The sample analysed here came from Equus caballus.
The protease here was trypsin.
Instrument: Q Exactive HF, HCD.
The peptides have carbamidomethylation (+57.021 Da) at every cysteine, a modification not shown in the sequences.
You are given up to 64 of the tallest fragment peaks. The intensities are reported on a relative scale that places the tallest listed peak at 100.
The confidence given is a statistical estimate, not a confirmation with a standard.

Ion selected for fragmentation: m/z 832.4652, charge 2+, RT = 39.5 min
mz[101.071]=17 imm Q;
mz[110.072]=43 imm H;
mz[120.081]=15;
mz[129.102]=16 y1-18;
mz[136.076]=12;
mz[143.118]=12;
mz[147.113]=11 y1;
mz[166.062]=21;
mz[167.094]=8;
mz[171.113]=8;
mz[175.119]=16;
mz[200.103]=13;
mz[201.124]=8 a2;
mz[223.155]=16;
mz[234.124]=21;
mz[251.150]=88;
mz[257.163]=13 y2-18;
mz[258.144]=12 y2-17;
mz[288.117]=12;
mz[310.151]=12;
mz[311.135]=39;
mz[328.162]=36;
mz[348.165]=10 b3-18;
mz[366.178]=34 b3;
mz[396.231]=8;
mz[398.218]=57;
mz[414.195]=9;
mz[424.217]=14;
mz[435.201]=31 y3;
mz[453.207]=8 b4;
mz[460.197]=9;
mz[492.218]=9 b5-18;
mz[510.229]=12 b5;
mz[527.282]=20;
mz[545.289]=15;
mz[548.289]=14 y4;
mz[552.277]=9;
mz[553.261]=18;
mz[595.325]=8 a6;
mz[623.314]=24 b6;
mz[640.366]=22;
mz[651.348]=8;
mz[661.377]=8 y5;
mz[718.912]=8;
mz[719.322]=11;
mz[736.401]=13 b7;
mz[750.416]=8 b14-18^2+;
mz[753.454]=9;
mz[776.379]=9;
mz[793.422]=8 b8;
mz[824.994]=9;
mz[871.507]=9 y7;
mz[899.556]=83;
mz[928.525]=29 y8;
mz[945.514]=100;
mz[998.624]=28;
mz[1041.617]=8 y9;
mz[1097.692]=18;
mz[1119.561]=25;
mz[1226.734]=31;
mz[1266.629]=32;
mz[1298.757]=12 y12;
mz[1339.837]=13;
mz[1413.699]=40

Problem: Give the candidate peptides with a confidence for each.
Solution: DIHSGLIGPLLICQK 99%

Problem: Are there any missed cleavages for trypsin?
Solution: No site was missed.

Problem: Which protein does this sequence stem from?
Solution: Coagulation factor V (F5, F7DZ01), residues 1781 to 1795.

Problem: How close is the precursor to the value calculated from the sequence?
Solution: The calculated value is m/z 832.4636, and the resulting error is +1.9 ppm.

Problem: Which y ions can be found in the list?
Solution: y1, y3, y4, y5, y7, y8, y9 and y12.